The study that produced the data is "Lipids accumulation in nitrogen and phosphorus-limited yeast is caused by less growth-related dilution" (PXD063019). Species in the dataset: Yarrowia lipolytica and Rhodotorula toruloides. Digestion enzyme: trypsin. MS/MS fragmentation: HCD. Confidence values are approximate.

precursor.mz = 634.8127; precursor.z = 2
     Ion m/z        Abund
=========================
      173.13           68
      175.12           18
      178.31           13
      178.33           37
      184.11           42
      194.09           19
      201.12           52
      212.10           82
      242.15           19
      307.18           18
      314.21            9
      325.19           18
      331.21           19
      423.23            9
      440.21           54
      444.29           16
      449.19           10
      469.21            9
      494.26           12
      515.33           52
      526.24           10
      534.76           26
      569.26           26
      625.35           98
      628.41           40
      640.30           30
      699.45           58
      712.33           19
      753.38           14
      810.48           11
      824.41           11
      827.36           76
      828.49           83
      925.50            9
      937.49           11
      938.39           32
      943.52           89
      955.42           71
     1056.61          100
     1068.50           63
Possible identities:
#1 SLLQDSMAFEK (99%)
Mods: none
Theoretical neutral mass: 1267.6118 Da
Share of listed intensity explained: 31%
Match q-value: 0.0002
Neutral mass: 1267.611 Da
Peptide ends: one end was not made by the enzyme
Order not shown by the fragments: S1-L2, S6-M7, F9-K11
Marked peaks: 173.13 [a2]; 201.12 [b2]; 314.21 [b3]; 423.23 [y3]; 469.21 [y8-H2O++]; 494.26 [y4]; 526.24 [y9-NH3++]; 534.76 [y9++]; 712.33 [y6]; 827.36 [y7]; 938.39 [y8-NH3]; 955.42 [y8]; 1068.50 [y9]